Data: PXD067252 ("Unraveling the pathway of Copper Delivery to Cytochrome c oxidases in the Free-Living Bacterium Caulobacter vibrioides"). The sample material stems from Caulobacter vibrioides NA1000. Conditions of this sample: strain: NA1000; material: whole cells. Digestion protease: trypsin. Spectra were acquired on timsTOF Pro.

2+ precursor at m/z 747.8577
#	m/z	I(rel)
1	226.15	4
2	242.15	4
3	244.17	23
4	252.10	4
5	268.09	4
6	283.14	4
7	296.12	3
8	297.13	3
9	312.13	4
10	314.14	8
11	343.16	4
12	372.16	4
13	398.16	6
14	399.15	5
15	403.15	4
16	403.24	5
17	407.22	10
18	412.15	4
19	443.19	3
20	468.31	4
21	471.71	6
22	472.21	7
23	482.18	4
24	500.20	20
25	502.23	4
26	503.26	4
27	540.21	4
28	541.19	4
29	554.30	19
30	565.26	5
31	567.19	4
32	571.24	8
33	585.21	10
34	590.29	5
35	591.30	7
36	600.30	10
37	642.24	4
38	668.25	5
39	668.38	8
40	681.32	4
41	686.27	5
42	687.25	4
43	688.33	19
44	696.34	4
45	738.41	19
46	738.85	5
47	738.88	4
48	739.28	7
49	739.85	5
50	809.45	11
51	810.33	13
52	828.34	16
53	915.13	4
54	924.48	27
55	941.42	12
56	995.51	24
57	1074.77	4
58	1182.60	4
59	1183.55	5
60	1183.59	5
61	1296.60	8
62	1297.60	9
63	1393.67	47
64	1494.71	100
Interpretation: TPDGEADAALFYPK 99%
Modified residues: none
Theoretical neutral mass: 1493.7038 Da
Intensity explained: 74%
Bonds covered: 11 of 13
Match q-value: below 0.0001
Neutral mass: 1493.701 Da
Residues whose order the peaks leave open: G4-E5, P13-K14
Assignments:
precursor: 1494.71
y_13: 1393.67
y_8: 924.48
y_9: 995.51
y_2: 244.17
b_5: 500.20
y_4: 554.30
y_13-H2O²⁺: 688.33
y_6: 738.41
b_9: 828.34
b_9-H2O: 810.33
b_10: 941.42
y_7: 809.45
y_3: 407.22
int PDGEAD: 585.21
y_12 iso1: 1297.60
b_6: 571.24
y_12: 1296.60
b_3: 314.14
b_8-H2O: 739.28
y_11²⁺: 591.30
int PDGE: 399.15
precursor-H2O²⁺: 738.85
b_7-H2O: 668.25
b_7: 686.27
int AALF: 403.24
b_5-H2O: 482.18
y_2-H2O: 226.15
b_3-H2O: 296.12